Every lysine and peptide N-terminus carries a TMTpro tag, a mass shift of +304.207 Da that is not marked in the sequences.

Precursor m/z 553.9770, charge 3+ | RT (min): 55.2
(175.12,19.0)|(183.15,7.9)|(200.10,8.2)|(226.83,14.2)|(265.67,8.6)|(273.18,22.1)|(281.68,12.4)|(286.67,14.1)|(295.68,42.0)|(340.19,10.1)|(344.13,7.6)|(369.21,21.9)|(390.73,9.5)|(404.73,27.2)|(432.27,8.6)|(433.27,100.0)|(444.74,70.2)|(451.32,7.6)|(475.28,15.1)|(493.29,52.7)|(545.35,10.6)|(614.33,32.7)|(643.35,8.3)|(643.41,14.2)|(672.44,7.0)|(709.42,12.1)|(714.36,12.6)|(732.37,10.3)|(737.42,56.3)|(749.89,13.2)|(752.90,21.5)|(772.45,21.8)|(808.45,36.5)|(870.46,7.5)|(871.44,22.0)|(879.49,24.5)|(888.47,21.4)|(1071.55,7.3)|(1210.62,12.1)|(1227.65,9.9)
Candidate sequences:
1) QPLEPMDITRR (99%)
Calculated mass: 1658.9099 Da; Explained intensity: 47%; Bond coverage: 6 of 10
Ions assigned: 175.12 is y1, 432.27 is y3, 545.35 is y4, 273.18 is y4^2, 888.47 is y7, 444.74 is y7^2, 1227.65 is y10, 614.33 is y10^2, 433.27 is b1, 643.41 is b3, 772.45 is b4, 643.35 is y5-NH3, 870.46 is y7-H2O, 871.44 is y7-NH3, 340.19 is internal PLE, 344.13 is internal PMD, 714.36 is internal PMDITR

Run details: The peptides come from proteins digested with trypsin. Source instrument: Orbitrap Fusion Lumos.